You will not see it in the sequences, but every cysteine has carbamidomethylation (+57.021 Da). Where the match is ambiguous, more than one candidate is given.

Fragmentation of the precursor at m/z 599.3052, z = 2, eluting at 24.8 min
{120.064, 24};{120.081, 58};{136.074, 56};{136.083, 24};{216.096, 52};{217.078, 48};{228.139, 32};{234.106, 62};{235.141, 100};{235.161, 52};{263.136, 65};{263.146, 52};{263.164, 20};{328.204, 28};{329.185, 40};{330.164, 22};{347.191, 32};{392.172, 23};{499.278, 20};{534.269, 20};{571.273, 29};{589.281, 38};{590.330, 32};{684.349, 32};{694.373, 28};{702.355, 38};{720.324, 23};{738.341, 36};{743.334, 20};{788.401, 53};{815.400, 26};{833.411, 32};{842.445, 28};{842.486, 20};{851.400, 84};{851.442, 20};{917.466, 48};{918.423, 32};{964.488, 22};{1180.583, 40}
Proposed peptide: YVESTTGILNT
Chance of being right: 0.99
Precursor error: +2.8 ppm; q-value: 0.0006; Neutral mass: 1196.596 Da
Peak identities:
- y1, 120.064
- y2, 234.106
- y3, 347.191
- b2, 263.136
- b3, 392.172
- b8, 851.400
- b9, 964.488
- y2-H2O, 216.096
- y2-NH3, 217.078
- y3-H2O, 329.185
- y3-NH3, 330.164
- y5-H2O, 499.278
- y7-NH3, 702.355
- y8-H2O, 788.401
- y9-H2O, 917.466
- y9-NH3, 918.423
- b7-H2O, 720.324
- b8-H2O, 833.411
- a2, 235.141
- Y immonium, 136.074

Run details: The sample analysed here came from Opisthorchis viverrini. The study characterises the proteome of the larger extracellular vesicles (microvesicles pelleting at 15,000 g) released by the liver fluke Opisthorchis viverrini. Vesicles were split into surface-exposed peptides, luminal cargo and membrane-associated proteins, and each fraction was analysed by LC-MS/MS. Experimental condition: material: extracellular vesicles pelleting at 15,000 g (microvesicles); extract: EV cargo (luminal) proteins. The digest was prepared with trypsin. Data were collected on TripleTOF 6600.